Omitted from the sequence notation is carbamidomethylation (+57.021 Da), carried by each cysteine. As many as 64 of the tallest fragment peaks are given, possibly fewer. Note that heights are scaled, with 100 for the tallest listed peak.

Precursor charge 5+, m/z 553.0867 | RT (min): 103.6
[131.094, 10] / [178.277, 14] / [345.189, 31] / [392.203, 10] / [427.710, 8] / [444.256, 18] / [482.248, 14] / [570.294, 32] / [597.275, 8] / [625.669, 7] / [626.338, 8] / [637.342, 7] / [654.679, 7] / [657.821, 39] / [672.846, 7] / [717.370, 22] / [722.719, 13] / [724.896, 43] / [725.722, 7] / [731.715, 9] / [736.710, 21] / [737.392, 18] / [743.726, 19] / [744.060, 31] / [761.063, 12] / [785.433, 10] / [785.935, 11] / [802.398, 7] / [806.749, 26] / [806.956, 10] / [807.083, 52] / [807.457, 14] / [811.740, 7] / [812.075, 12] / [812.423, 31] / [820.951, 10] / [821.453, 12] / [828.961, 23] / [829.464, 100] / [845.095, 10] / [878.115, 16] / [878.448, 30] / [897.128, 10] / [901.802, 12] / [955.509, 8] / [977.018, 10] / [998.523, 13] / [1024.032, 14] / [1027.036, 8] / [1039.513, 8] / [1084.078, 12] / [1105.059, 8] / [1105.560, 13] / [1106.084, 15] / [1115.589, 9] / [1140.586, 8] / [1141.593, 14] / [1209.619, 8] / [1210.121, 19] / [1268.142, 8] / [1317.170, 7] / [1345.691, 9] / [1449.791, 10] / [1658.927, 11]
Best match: GGVVNCLEPHPHLPVLATSGLDHDVK (confidence 0.99)
Chemical formula: C121H193N35O37S
Monoisotopic mass: 2760.4017 Da
Protein match: DDB1- and CUL4-associated factor 8 (Dcaf8, Q8N7N5)
Position in protein: 472-497
Organism: Mus musculus
Order not shown by the fragments: G1-V4, C6-L7, E8-H12, L13-V15, L16-T18
Identified fragments: 131.094 (z1); 345.189 (z3); 427.710 (z8++); 444.256 (c5); 482.248 (z4); 570.294 (z11++); 597.275 (z5); 657.821 (c12++); 717.370 (c7); 722.719 (c21+++); 724.896 (z14++); 761.063 (c22+++); 806.749 (c23+++); 807.083 (c23+++ iso1); 811.740 (z22+++); 812.075 (z22+++ iso1); 812.423 (c15++); 845.095 (c24+++); 878.115 (c25+++); 878.448 (c25+++ iso1); 998.523 (c19++); 1027.036 (c20++); 1140.586 (z11+H); 1209.619 (c23++); 1210.121 (c23++ iso1); 1449.791 (z14+H)

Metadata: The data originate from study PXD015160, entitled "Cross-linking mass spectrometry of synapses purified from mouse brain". The biological material was derived from Mus musculus. Conditions of this sample: material: hippocampal synaptosomes; treatment: DSSO cross-linking. The digest was prepared with trypsin. Fragment spectra were generated by ETD and measured on LTQ Orbitrap.